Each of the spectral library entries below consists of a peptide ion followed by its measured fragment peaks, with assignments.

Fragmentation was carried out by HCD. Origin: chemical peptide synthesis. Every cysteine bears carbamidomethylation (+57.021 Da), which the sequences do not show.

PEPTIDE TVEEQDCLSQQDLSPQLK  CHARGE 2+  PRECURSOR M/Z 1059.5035
101.070	4	Imm-Q
129.101	6	y1-H2O
130.086	3	y1-NH3
147.112	7	y1
173.128	31	a2
201.123	24	b2
226.118	18	int(PQ)
229.118	3	int(VE)
240.098	5	?
241.081	8	int(EE-H2O)
244.093	6	int(QD)
259.092	10	int(EE)
260.197	20	y2
276.065	3	int(DC)
312.155	4	b3-H2O
330.167	12	b3
339.203	12	int(PQL)
355.124	5	?
369.141	8	int(EEQ-H2O)
370.241	3	?
371.228	4	y3-NH3
387.093	4	?
387.151	9	int(EEQ)
388.255	5	y3
389.149	4	int(DCL)
426.235	3	int(LSPQ)
441.198	3	b4-H2O
450.271	4	?
459.205	8	b4
467.298	4	y4-H2O
484.168	10	?
485.308	100	y4
501.198	3	?
502.177	5	int(EEQD)
537.231	3	?
554.327	6	y5-H2O
572.341	48	y5
644.195	3	?
659.301	3	?
666.277	4	?
668.334	4	?
684.288	5	b6-H2O
685.424	15	y6
702.301	7	b6
715.271	3	?
732.304	4	?
800.454	20	y7
844.306	4	b7-H2O
862.321	5	b7
911.493	9	y8-NH3
928.505	14	y8
1039.548	9	y9-NH3
1041.503	6	?
1056.578	10	y9
1057.569	3	?
1126.576	6	y10-NH3
1143.599	49	y10
1256.676	13	y11
1257.695	5	?
1416.703	15	y12
1514.738	5	y13-NH3
1531.739	17	y13
1642.783	4	y14-NH3
1659.823	6	y14
P(correct): 99%